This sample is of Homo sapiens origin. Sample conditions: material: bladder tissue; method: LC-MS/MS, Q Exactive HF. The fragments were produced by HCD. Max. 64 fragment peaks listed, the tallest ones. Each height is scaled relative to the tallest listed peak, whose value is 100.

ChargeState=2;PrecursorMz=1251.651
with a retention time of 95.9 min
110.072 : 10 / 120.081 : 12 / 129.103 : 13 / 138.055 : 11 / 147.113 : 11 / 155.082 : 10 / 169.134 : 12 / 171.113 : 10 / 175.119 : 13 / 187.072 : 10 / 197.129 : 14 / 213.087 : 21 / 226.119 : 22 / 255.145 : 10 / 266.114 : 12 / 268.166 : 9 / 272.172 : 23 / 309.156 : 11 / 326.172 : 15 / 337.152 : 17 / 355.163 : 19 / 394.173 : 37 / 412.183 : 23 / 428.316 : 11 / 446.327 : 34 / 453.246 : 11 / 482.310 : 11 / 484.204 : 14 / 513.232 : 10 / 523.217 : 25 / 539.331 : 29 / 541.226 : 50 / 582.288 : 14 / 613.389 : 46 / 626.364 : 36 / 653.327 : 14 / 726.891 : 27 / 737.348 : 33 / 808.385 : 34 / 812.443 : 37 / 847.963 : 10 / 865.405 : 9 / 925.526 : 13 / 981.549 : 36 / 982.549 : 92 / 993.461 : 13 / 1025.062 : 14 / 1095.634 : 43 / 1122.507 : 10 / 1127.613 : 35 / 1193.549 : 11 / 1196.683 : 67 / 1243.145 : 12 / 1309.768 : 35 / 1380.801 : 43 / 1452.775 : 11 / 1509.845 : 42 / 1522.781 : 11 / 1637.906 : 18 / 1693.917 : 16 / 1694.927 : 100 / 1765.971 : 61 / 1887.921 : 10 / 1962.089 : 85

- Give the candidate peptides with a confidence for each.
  {"GPAGEEPVAGQEALTLGLWSGPLPR": "98%"}

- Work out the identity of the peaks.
  y16 at 1694.927; y9 at 982.549; y19 at 1962.089; y11 at 1196.683; y17 at 1765.971; b6 at 541.226; y13 at 1380.801; y10 at 1095.634; y14 at 1509.845; b5-H2O at 394.173; y7 at 812.443; y19 2+ at 981.549; y6 at 626.364; y12 at 1309.768; b9 at 808.385; b8 at 737.348; y5 at 539.331; b6-H2O at 523.217; y2 at 272.172; b5 at 412.183; b3 at 226.119; int. PAGE at 355.163; y15 at 1637.906; int. EPV at 326.172; int. PV at 197.129; int. PAGEE at 484.204; int. PVAGQE at 582.288; y1 at 175.119; b11 at 993.461; y8 at 925.526; int. PV-CO at 169.134; p-NH3 2+ at 1243.145; int. PVAGQ at 453.246; y4 at 482.310; b13 at 1193.549; y16 2+ at 847.963; int. VA at 171.113; a6 at 513.232; int. GE at 187.072; b2 at 155.082; y2-NH3 at 255.145; b12 at 1122.507; b10 at 865.405; int. PVA at 268.166

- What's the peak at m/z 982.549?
  The ion at m/z 982.549 is y9, corresponding to the last 9 residues (GLWSGPLPR), charge 1+.

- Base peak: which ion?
  m/z 1694.927 corresponds to y16, i.e. the last 16 residues (GQEALTLGLWSGPLPR), charge 1+.

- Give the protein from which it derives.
  Ribonucleases P/MRP protein subunit POP1 (POP1, Q99575), residues 930 to 954.